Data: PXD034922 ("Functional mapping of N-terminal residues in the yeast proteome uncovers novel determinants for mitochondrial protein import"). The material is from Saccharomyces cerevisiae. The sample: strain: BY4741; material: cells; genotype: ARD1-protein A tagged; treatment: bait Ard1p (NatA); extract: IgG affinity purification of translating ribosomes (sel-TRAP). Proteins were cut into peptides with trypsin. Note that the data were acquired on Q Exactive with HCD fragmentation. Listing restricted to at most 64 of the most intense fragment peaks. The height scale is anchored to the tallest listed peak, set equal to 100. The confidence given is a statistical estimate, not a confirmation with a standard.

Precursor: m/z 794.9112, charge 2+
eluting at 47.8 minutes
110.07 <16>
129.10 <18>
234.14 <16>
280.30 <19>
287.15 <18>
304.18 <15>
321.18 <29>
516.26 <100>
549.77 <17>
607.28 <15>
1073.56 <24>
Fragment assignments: 234.14: y2 +SK; 321.18: y3 +S; 1073.56: y10; 304.18: b2 +FR; 516.26: b4 +PD; 549.77: b9^2+; 129.10: y1-18; 287.15: b2-17
Possible sequences:
- FRPDPAWVEAVSSK, 0.90
Modifications: none
Bond coverage: 5 of 13
Source protein: Eukaryotic initiation factor 4F subunit p130 (TIF4632, P39936)
Residues whose order the peaks leave open: F1-R2, P3-D4, P5-E9, A10-V11, S13-K14